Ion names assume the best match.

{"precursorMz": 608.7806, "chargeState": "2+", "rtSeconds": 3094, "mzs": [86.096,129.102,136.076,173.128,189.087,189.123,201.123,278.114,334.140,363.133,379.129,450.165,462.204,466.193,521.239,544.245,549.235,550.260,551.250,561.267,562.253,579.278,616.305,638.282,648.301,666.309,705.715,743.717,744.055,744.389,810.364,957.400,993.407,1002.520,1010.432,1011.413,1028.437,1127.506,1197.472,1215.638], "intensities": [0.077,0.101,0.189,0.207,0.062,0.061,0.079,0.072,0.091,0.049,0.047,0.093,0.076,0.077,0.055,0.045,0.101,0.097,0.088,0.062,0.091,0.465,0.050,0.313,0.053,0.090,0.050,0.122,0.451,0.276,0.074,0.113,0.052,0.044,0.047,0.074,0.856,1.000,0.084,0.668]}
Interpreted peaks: 189.123 is y2 +VA; 551.250 is y6; 638.282 is y7 +S; 189.087 is b2 +ST; 466.193 is b4 +YN; 579.278 is b5 +L; 666.309 is b6 +S; 810.364 is b8 +SG; 957.400 is b9 +M[Oxidation]; 1028.437 is b10 +A; 1127.506 is b11 +V; 334.140 is b3-18; 561.267 is b5-18; 562.253 is b5-17; 648.301 is b6-18; 1010.432 is b10-18; 1011.413 is b10-17; 173.128 is int(LS-28); 201.123 is int(LS); 278.114 is int(YN); 363.133 is int(SGM[Oxidation]A); 379.129 is int(SSGM[Oxidation]); 86.096 is immonium L/I; 136.076 is immonium Y
Call: STYNLSSGM[Oxidation]AVA
Confidence: 99%
PTMs: oxidation on M9 | Chemical formula: C50H81N13O20S | Calculated monoisotopic mass: 1215.5442 Da | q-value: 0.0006 | Taxon: Homo sapiens | Residues whose order the peaks leave open: S1-T2, Y3-N4, S7-G8

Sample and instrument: The specimen is from Homo sapiens. Experimental condition: run type: fraction series; strain: SK-N-MC expressing HLA-A*02:01; material: cells; health: Ewing sarcoma; treatment: untreated; extract: HLA class I peptides (bb7.2 immunoprecipitation); fraction: 7. The peptides were not produced by a protease digestion step. The measurements were made on Orbitrap Fusion.